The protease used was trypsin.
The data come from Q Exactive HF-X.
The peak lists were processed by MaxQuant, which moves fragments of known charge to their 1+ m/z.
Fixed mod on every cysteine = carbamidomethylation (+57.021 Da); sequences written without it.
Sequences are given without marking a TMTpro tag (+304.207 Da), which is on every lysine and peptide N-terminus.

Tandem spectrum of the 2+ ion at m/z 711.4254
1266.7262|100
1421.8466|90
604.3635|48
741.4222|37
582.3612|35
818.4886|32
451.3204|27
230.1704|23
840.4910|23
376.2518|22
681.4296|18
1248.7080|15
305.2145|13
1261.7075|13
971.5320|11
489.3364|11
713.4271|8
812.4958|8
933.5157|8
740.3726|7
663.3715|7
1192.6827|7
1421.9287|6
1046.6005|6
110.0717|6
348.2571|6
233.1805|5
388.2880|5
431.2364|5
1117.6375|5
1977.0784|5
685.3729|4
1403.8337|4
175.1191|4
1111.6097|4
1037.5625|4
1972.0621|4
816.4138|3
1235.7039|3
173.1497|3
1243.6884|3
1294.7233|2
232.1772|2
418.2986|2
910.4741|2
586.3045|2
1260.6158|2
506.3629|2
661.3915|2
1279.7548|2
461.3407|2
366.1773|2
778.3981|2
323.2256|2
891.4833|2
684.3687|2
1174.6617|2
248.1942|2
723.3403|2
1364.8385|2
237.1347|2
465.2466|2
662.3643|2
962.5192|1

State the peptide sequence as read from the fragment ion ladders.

Precursor neutral mass is 1420.836 Da (m/z 711.4254, charge state 2+).

y ladder from the C-terminus, baseline water + proton = 19.018:
y1 451.3204: +432.3026 = K(+304.21)
y2 582.3612: +131.0408 = M
y3 681.4296: +99.0684 = V
y4 818.4886: +137.0590 = H
y5 933.5157: +115.0271 = D
y6 1046.6005: +113.0848 = L/I
From the last y ion to the intact peptide (MH+): 375.24 = A with the terminal +304.21

b series, N-terminal end first, starting from the mass of a proton (1.007):
b1 376.2518: +375.2445 = A with the terminal +304.21
b2 489.3364: +113.0846 = L/I
b3 604.3635: +115.0271 = D
b4 741.4222: +137.0587 = H
b5 840.4910: +99.0688 = V
b6 971.5320: +131.0410 = M
End of the b ladder to MH+ - H2O: 432.30 = K(+304.21)

Peptide matched to the spectrum: ALDHVMK, computed mass 1420.836 Da. The masses do not tell L from I, so that choice is not read from the ladders.

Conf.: 99%
Fragment ions: 451.3204: y1 | 582.3612: y2 | 681.4296: y3 | 818.4886: y4 | 933.5157: y5 | 1046.6005: y6 | 376.2518: b1 | 489.3364: b2 | 604.3635: b3 | 741.4222: b4 | 840.4910: b5 | 971.5320: b6 | 348.2571: a1 | 461.3407: a2 | 713.4271: a4 | 812.4958: a5 | 1421.8466: precursor | 237.1347: internal HV | 366.1773: internal LDH | 465.2466: internal LDHV | 110.0717: imm H | 305.2145: tag ion